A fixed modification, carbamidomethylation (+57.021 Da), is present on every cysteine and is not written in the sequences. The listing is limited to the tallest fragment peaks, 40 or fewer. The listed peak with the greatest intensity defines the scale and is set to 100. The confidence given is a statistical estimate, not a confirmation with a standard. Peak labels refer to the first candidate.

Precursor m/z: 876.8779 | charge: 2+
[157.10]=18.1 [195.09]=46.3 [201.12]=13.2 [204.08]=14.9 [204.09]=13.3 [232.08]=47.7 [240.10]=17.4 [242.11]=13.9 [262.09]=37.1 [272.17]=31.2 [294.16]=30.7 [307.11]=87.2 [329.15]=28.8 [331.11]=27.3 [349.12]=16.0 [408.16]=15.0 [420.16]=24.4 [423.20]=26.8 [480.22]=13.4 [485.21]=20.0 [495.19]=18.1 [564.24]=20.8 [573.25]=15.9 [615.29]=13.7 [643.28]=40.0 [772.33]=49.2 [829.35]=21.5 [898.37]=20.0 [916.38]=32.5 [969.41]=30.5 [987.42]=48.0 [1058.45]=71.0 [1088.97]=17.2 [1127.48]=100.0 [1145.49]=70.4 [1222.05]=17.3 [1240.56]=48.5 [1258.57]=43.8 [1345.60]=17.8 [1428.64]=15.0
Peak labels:
307.11: y3
408.16: y4
495.19: y5
195.09: b2
294.16: b3
423.20: b4
480.22: b5
643.28: b6
772.33: b7
829.35: b8
916.38: b9
987.42: b10
1058.45: b11
1145.49: b12
573.25: b12 2+
1258.57: b13
1345.60: b14
898.37: b9-H2O
969.41: b10-H2O
485.21: b10-H2O 2+
1127.48: b12-H2O
564.24: b12-H2O 2+
1240.56: b13-H2O
1428.64: b15-H2O
615.29: a6
201.12: int(SI)
204.08: int(CA-CO)
232.08: int(CA)
262.09: int(TC)
331.11: int(STC-H2O)
349.12: int(STC)
420.16: int(STCA)
Call: GHVEGYEGSAASISTCAG (confidence 0.99)
Share of listed intensity explained: 87% | Cleavages seen: 14 of 17 | Protein: Disintegrin and metalloproteinase domain-containing protein 8 (Adam8, Q05910) | Protein positions: 107-124 | Species: Mus musculus | Measured neutral mass: 1751.741 Da | Order not fixed by the main ion series: G1-H2, C16-G18

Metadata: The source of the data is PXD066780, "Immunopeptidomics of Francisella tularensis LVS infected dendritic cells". The peptides were measured without protease digestion. The instrument was Q Exactive.